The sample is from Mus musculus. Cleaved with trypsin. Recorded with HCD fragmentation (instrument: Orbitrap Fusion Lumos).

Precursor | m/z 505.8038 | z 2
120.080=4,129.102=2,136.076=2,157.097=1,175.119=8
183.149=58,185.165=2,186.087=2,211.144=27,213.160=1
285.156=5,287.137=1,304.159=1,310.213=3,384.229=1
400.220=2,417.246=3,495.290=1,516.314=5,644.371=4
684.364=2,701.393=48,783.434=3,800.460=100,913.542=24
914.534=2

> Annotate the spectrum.
y1 175.119
y2 304.159
y3 417.246
y4 516.314
y5 644.371
y6 701.393
y7 800.460
y8 913.542
b2 211.144
b3 310.213
b5 495.290
y2-NH3 287.137
y3-NH3 400.220
y6-NH3 684.364
y7-NH3 783.434
a2 183.149
VG-CO internal 129.102
VG internal 157.097
IV-CO internal 185.165
GQ internal 186.087
IV internal 213.160
VGQ internal 285.156

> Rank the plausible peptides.
PIVGQVLER
Chance of being right: 0.99
Alternative assignments: none